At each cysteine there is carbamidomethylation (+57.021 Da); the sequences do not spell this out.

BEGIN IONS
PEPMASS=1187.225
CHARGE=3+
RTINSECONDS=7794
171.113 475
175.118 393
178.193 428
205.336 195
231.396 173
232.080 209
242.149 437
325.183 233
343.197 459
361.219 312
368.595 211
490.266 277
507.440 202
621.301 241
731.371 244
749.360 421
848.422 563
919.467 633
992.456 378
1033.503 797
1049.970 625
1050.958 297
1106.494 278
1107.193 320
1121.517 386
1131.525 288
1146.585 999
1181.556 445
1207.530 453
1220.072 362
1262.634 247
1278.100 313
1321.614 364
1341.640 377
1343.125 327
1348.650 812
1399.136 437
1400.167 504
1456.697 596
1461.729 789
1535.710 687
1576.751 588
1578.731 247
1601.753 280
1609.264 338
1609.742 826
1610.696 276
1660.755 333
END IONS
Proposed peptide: GLATFCLDKDALRDEYDDLSDLNAVQMESVR, 0.99
Modified residues: only the fixed ones
Elemental formula: C150H239N41O55S2
Intensity explained: 67%
Backbone bonds with an ion: 21 of 30
Source protein: Membrane-associated progesterone receptor component 2 (PGRMC2, O15173)
Position in protein: 154-184
Measured neutral mass: 3558.653 Da
Matched peaks: y10 at 1146.585 | y12 at 1348.650 | y9 at 1033.503 | b13 at 1461.729 | b27 2+ at 1535.710 | y8 at 919.467 | b18 2+ at 1049.970 | b14 at 1576.751 | y7 at 848.422 | b2 at 171.113 | b4 at 343.197 | b21 2+ at 1207.530 | parent-NH3 3+ at 1181.556 | y24 2+ at 1399.136 | b3 at 242.149 | y6 at 749.360 | y1 at 175.118 | b10 at 1121.517 | b17 2+ at 992.456 | y23 2+ at 1341.640 | y21 2+ at 1220.072 | y27 2+ at 1609.264 | y3 at 361.219 | b19 2+ at 1106.494 | b5 at 490.266 | b13 2+ at 731.371 | y5 at 621.301 | b4-H2O at 325.183

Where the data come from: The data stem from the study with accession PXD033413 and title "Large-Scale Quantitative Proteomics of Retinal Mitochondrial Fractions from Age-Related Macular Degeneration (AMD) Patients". In terms of species, the sample is from Homo sapiens. The sample: material: retinal pigment epithelium, organelle-enriched fraction; clinical group: no AMD (Minnesota Grading System stage 1). Digest: trypsin. The measurements were made on Orbitrap Fusion Lumos.